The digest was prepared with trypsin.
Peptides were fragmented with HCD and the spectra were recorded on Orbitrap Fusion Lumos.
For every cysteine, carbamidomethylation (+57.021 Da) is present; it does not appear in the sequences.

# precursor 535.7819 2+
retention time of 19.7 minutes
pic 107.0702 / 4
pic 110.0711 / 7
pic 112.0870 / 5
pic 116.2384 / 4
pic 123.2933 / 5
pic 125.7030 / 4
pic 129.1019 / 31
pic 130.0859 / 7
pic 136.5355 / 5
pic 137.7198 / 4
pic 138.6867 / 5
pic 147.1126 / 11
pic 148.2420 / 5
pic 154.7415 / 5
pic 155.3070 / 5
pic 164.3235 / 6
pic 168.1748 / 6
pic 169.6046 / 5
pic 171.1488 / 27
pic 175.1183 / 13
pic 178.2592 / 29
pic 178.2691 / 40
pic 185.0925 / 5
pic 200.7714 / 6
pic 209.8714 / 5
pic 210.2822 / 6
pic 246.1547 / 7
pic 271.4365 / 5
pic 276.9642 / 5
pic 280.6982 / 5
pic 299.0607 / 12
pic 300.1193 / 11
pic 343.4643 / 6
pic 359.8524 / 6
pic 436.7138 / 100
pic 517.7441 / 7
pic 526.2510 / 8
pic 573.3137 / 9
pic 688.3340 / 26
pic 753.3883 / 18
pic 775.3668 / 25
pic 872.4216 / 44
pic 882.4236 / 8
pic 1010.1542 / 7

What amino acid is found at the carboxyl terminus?
R = arginine.

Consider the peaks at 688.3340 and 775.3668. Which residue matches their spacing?
Observed 87.0328, residue mass 87.0320, matched to serine (S).

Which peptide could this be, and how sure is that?
1. VVPSDAQQAR (0.99)

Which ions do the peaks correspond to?
112.0870 imm(R-NH3); 171.1488 a2+; 175.1183 y1+; 185.0925 int PS; 246.1547 y2+; 300.1193 int PSD; 436.7138 y8++; 573.3137 y5+; 688.3340 y6+; 775.3668 y7+; 872.4216 y8+

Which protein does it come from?
Metabotropic glutamate receptor 5 (GRM5, A0A096MW30, Papio anubis), residues 191 to 200.

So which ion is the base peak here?
The peak at m/z 436.7138 comes from y8++, that is, the last 8 residues (PSDAQQAR), charge 2+.

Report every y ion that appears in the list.
y1, y2, y5, y6, y7 and y8.

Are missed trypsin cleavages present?
None.